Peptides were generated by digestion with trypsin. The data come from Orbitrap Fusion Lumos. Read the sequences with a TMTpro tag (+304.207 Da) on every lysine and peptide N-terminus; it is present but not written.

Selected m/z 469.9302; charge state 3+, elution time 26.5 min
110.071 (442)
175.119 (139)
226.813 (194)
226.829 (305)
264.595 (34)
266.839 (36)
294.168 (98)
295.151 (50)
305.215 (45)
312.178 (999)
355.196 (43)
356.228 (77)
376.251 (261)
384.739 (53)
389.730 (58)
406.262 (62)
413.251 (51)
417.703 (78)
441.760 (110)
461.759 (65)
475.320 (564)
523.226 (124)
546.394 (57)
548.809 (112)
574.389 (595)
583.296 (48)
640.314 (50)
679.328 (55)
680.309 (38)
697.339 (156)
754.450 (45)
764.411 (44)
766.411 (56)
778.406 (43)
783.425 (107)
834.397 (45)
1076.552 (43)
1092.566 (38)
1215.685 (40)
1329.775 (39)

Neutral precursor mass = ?
A neutral mass of 1406.769 Da follows from (m/z − 1.00728) × 3.

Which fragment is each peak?
175.12 -> y1, 312.18 -> y2, 583.30 -> y5, 640.31 -> y6, 697.34 -> y7, 834.40 -> y8, 417.70 -> y8++, 376.25 -> b1, 475.32 -> b2, 574.39 -> b3, 356.23 -> b4++, 384.74 -> b5++, 413.25 -> b6++, 441.76 -> b7++, 548.81 -> b9++, 294.17 -> y2-H2O, 295.15 -> y2-NH3, 680.31 -> y7-NH3, 546.39 -> a3, 110.07 -> imm. H, 305.22 -> tag ion

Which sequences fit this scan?
* AVVHGGGVN(deam)HR, 99%